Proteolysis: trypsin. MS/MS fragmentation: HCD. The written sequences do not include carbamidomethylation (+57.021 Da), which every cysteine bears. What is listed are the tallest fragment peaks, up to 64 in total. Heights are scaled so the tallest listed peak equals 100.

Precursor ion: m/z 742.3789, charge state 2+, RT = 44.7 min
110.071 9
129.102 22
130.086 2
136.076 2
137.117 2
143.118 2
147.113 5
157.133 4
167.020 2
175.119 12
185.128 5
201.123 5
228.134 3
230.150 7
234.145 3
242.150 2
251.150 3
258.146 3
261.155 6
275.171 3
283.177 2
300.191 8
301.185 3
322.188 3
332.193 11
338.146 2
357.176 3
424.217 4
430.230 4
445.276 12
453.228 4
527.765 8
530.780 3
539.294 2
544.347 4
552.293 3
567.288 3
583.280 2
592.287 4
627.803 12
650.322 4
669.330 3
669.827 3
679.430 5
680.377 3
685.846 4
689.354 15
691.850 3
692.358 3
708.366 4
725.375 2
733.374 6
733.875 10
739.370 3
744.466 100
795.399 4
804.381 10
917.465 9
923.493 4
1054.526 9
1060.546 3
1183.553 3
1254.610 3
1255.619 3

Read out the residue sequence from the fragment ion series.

Precursor m/z 742.3789 at 2+ works out to 1482.743 Da neutral mass.

y-ion ladder, read starting at the C-terminus, from H2O plus a proton (19.018):
y1 175.119: +156.101 = R
y2 322.188: +147.069 = F
y3 453.228: +131.040 = M
y4 552.293: +99.065 = V
y5 689.354: +137.061 = H
y6 804.381: +115.027 = D
y7 917.465: +113.084 = L/I
y8 1054.526: +137.061 = H
y9 1183.553: +129.027 = E
y10 1254.610: +71.057 = A
Going from the last y ion to the whole peptide (MH+): 229.14 = a gap that may be K + T (this step gives no order)

The b series goes from the N-terminus, and its starting value is a proton (1.007):
b2 230.150: +229.143 = a gap that may be K + T (this step gives no order)
b3 301.185: +71.035 = A
b4 430.230: +129.045 = E
b5 567.288: +137.058 = H
b6 680.377: +113.089 = L/I
b7 795.399: +115.022 = D

Reading, N- to C-terminus: <229.143>AEHLDHVMFR (unresolved stretches are given as masses). Any L could be I.

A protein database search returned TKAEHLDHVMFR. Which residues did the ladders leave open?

- TK: calculated 229.143, observed 229.143
Whole peptide: calculated 1482.740 Da, measured 1482.743.

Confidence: near certain
Annotation:
  175.12 y1
  322.19 y2
  453.23 y3
  552.29 y4
  689.35 y5
  804.38 y6
  917.47 y7
  1054.53 y8
  527.77 y8^2
  1183.55 y9
  592.29 y9^2
  1254.61 y10
  627.80 y10^2
  691.85 y11^2
  230.15 b2
  301.19 b3
  430.23 b4
  567.29 b5
  680.38 b6
  795.40 b7
  583.28 y9-H2O^2
  283.18 b3-H2O
  539.29 a5
  733.37 precursor-H2O^2
  338.15 int(AEH)
  110.07 Imm-H
  692.36 y11^2 isotope
  733.88 precursor-H2O^2 isotope
  1255.62 y10 isotope